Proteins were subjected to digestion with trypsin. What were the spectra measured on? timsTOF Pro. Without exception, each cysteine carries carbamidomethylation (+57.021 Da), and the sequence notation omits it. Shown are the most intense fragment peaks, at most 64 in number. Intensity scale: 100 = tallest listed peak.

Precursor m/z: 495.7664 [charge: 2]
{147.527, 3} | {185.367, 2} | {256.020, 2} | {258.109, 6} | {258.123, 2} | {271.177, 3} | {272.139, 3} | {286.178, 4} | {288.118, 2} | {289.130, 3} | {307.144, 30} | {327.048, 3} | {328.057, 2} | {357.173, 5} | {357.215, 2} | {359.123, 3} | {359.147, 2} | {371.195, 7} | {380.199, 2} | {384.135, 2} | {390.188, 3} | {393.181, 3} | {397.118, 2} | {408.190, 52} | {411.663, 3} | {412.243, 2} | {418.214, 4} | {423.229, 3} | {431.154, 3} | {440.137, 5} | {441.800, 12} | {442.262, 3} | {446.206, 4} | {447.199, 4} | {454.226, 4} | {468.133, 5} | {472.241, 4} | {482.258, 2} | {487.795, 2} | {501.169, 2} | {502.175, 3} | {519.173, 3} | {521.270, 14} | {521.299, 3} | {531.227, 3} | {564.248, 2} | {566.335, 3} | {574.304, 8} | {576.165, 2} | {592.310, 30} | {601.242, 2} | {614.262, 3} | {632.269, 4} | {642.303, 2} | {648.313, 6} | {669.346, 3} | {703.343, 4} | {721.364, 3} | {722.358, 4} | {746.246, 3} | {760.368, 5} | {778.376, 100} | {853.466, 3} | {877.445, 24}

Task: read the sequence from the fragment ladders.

With m/z 495.7664 and charge 2+, the precursor has a neutral mass of 989.518 Da.

In the y series, reading runs from the C-terminus and begins at water plus a proton (19.018):
y2 307.144: +288.126 = possibly C(+57.02) + K (order not shown)
y3 408.190: +101.046 = T
y4 521.270: +113.080 = L/I
y5 592.310: +71.040 = A
y6 721.364: +129.054 = E
y7 778.376: +57.012 = G
y8 877.445: +99.069 = V
Step from the final y ion to the whole peptide (MH+): 113.08 = L/I

Together the steps give LVGEALT[288.126 Da], with each open stretch written as its mass. L = Leu or Ile.

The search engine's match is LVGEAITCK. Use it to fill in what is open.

C(cam)K accounts for the 288.126 gap (calc. 288.126).
Calculated mass 989.522 Da; observed 989.518 Da.

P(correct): 0.99
Explained peaks: {"307.144": "y2", "408.190": "y3", "521.270": "y4", "592.310": "y5", "721.364": "y6", "778.376": "y7", "877.445": "y8", "390.188": "y3-H2O", "574.304": "y5-H2O", "703.343": "y6-H2O", "760.368": "y7-H2O", "258.109": "int GEA", "286.178": "int AIT", "371.195": "int GEAI", "446.206": "int AITC"}